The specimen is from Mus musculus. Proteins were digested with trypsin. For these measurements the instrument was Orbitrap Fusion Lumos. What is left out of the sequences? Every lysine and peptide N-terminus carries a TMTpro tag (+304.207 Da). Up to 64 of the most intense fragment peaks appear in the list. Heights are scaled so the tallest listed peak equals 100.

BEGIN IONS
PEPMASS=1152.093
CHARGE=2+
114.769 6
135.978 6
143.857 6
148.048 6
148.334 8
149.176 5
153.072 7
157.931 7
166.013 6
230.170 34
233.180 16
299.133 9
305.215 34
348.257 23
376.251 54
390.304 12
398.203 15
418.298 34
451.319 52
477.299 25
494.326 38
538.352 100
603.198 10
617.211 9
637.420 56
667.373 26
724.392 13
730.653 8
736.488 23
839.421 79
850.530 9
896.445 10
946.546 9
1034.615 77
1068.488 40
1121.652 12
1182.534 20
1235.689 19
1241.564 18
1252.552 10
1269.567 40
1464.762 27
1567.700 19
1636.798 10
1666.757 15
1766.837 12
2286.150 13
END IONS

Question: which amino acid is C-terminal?
K, lysine.

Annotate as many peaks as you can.
y1: 451.319
y2: 538.352
y3: 637.420
y4: 736.488
y5: 850.530
y7: 1034.615
y8: 1121.652
y9: 1235.689
y12: 1464.762
y14: 1636.798
b1: 376.251
b2: 477.299
b3: 667.373
b4: 724.392
b5: 839.421
b6: 896.445
b8: 1068.488
b9: 1182.534
b10: 1269.567
b13: 1567.700
b14: 1666.757
a1: 348.257
a10: 1241.564
internal-NSP: 299.133
internal-PSNV: 398.203
cleaved tag: 305.215

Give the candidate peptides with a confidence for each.
ATW(kyn)GDGGDNSPSNVVSK
Estimated confidence: strong, 90%

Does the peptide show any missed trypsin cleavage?
None were missed.

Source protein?
Synaptosomal-associated protein 23 (Snap23, O09044), residues 101 to 117.

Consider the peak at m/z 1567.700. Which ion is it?
The ion observed at m/z 1567.700 is b13. It represents the first 13 residues (ATWGDGGDNSPSN), charge 1+.

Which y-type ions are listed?
y1, y2, y3, y4, y5, y7, y8, y9, y12 and y14.